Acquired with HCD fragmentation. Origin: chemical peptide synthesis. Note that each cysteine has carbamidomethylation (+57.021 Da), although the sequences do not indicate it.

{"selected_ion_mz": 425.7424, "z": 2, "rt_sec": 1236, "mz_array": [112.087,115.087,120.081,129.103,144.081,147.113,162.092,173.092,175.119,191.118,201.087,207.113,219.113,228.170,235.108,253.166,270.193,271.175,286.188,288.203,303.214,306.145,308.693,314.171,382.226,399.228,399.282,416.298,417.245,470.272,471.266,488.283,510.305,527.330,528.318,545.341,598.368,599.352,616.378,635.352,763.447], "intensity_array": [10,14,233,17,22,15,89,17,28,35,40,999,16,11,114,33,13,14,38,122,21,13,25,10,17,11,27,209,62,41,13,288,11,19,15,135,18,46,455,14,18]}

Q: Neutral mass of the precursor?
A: The value is 849.470 Da, the product of (m/z − 1.00728) and 2.

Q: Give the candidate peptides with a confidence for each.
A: SFAELRK 99%

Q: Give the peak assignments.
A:
mz,ion
112.09,immonium R-NH3
120.08,immonium F
129.10,y1-H2O
147.11,y1
173.09,int(AE-CO)
191.12,int(FA-CO)
201.09,int(AE)
207.11,a2
219.11,int(FA)
235.11,b2
270.19,int(LR)
286.19,y2-NH3
303.21,y2
306.15,b3
308.69,y5++
314.17,int(AEL)
382.23,y6++
416.30,y3
470.27,int(AELR)
527.33,y4-H2O
528.32,y4-NH3
545.34,y4
598.37,y5-H2O
599.35,y5-NH3
616.38,y5
763.45,y6

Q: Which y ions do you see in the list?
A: y1, y2, y3, y4, y5 and y6.

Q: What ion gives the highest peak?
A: At m/z 207.113: a2, corresponding to the first 2 residues (SF), charge 1+, minus CO.

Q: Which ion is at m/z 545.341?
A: Peak at m/z 545.341, assigned y4: the last 4 residues (ELRK), charge 1+.